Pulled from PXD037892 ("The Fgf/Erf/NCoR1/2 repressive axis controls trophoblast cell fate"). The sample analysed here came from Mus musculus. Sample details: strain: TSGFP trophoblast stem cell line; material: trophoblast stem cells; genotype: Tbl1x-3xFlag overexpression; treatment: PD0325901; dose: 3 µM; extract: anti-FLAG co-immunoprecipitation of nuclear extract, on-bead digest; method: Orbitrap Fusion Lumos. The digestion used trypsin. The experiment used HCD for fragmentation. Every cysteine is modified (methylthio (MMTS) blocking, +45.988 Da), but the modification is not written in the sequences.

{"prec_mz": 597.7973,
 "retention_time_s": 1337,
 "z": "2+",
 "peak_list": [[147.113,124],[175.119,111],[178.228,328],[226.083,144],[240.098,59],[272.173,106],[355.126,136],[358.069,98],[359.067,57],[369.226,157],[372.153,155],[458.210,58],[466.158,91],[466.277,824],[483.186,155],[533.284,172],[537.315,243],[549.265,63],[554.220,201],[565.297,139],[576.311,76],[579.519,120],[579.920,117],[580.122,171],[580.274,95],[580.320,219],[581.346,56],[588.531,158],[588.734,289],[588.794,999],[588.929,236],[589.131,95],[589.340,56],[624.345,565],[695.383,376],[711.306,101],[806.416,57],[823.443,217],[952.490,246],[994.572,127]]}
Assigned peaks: {"175.119": "y1", "226.083": "b2-NH3", "272.173": "y2", "355.126": "b3-NH3", "369.226": "y3", "372.153": "b3", "466.277": "y4", "483.186": "b4-NH3", "537.315": "y5", "554.220": "b5-NH3", "588.794": "precursor-H2O^2+", "624.345": "y6", "695.383": "y7", "711.306": "b7-H2O", "806.416": "y8-NH3", "823.443": "y8", "952.490": "y9"}
Potential peptides:
#1 QNEQASAPPPR (high, 99%)
Modifications: none; Calculated monoisotopic mass: 1193.5789 Da; Share of listed intensity explained: 61%; Backbone bonds with an ion: 9 of 10; Protein: 182 kDa tankyrase-1-binding protein (Tnks1bp1, P58871)